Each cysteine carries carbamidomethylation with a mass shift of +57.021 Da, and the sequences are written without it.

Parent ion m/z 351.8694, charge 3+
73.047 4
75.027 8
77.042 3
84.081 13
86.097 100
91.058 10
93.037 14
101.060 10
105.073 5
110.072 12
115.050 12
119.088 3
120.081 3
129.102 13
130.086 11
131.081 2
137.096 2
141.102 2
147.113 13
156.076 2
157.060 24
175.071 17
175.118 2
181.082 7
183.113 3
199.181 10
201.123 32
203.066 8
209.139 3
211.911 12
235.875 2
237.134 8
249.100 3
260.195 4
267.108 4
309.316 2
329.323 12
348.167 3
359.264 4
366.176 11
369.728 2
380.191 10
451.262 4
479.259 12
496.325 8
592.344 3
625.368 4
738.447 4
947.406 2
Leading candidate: SDILEHVLK [0.99]
Modified residues: none | Bonds covered: 7 of 8 | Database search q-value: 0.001 | Neutral mass: 1052.586 Da | Order not fixed by the main ion series: S1-D2
Labelled peaks: {"86.097": "imm(L/I)", "175.071": "a2", "129.102": "y1-H2O", "147.113": "y1", "84.081": "imm(K-NH3)", "110.072": "imm(H)", "479.259": "internal-LEHV", "366.176": "internal-EHV", "130.086": "y1-NH3", "380.191": "internal-LEH", "203.066": "b2", "237.134": "internal-HV", "496.325": "y4", "625.368": "y5", "260.195": "y2", "359.264": "y3", "267.108": "internal-EH", "738.447": "y6", "348.167": "b6++", "209.139": "internal-HV-CO", "249.100": "internal-EH-H2O", "369.728": "y6++"}

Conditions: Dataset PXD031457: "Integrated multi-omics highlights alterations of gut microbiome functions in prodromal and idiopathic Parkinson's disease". Experimental condition: organism: human gut metagenome; material: feces. The digestion used trypsin. The instrument used was Q Exactive HF.